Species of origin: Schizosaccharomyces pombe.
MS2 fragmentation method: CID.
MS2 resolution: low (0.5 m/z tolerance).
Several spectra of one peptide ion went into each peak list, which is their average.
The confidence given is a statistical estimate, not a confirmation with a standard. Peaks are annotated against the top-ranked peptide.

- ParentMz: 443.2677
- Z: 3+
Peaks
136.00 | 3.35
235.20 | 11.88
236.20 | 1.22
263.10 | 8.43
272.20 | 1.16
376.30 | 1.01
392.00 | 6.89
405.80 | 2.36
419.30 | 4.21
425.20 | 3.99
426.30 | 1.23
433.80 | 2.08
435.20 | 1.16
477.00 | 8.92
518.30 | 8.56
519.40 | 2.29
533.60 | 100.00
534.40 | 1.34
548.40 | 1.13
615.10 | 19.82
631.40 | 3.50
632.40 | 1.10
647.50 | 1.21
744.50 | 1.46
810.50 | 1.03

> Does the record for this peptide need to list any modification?
No.

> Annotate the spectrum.
- 136.00: Y immonium
- 235.20: a2
- 263.10: b2
- 272.20: y2
- 405.80: b7 2+
- 419.30: y3
- 477.00: y8 2+
- 518.30: y4
- 519.40: y4 13C
- 533.60: y9 2+
- 615.10: y10 2+
- 631.40: y5
- 632.40: y5 13C
- 744.50: y6
- 810.50: b7

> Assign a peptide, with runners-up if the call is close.
VYLAHLIVFPR (99%)

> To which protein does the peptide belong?
Large ribosomal subunit protein eL13 (rpl13, O74175), residues 118 to 128.